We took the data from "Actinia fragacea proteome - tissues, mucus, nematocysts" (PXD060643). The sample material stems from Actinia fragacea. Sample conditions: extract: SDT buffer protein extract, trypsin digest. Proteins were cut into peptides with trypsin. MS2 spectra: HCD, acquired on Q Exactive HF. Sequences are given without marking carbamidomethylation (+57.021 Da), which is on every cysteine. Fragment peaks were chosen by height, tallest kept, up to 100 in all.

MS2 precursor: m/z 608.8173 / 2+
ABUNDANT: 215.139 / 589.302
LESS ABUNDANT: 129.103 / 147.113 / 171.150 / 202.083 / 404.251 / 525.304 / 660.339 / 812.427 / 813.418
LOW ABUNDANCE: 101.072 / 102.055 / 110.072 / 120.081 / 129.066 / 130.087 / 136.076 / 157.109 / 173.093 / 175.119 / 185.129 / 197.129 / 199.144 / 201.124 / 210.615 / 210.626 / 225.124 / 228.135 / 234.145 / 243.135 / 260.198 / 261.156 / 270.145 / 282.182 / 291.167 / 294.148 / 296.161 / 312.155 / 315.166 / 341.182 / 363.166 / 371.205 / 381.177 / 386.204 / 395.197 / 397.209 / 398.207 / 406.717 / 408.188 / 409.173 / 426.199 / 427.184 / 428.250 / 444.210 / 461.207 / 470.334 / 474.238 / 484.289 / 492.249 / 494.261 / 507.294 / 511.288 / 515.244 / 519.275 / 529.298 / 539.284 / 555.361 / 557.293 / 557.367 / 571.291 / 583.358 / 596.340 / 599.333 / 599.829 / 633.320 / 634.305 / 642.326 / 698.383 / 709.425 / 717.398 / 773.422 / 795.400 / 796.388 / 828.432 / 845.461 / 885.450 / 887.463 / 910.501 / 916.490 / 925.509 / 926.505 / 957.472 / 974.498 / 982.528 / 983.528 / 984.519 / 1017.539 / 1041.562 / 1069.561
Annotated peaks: none
Top hit: no peptide assigned
Observed mass: 1215.620 Da